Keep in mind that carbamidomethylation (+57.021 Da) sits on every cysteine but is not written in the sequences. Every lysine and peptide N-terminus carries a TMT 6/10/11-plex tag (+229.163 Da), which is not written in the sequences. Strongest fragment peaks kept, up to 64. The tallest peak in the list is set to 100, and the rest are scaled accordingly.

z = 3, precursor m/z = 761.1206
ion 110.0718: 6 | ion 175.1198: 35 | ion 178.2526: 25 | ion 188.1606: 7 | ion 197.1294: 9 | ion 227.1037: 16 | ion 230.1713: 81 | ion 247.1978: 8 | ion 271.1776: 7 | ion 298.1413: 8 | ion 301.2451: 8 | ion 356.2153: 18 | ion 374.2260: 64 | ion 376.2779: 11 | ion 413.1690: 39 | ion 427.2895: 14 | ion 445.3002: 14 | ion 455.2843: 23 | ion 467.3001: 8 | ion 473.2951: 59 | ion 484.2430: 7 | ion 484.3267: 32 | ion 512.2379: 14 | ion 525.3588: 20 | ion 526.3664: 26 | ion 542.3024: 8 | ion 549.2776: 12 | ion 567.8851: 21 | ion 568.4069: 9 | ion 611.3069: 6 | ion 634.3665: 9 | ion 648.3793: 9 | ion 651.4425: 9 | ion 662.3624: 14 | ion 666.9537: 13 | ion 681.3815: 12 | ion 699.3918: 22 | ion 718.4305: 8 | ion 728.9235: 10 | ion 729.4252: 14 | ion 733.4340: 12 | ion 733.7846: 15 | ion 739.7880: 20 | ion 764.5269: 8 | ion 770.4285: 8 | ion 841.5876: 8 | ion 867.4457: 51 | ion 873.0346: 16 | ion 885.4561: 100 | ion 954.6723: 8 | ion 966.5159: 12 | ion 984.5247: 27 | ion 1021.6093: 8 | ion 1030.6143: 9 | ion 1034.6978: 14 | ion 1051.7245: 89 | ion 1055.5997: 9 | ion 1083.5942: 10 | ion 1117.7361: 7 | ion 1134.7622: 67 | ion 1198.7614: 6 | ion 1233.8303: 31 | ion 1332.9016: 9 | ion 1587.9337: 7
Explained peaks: -
Possible sequences: no peptide assigned

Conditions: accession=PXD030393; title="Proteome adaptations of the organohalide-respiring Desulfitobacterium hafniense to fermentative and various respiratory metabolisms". Sample species: Desulfitobacterium hafniense DCB-2. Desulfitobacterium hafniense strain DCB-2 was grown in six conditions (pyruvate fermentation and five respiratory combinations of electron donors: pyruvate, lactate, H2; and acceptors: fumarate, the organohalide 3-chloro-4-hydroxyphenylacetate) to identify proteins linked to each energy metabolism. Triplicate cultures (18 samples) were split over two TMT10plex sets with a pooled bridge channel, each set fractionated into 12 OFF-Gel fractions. Sample conditions: strain: DCB-2; material: cells; extract: OFF-Gel peptide fraction; fraction: 07. Proteolytic enzyme: trypsin. The spectra come from Orbitrap Fusion Lumos, and fragmentation was by HCD.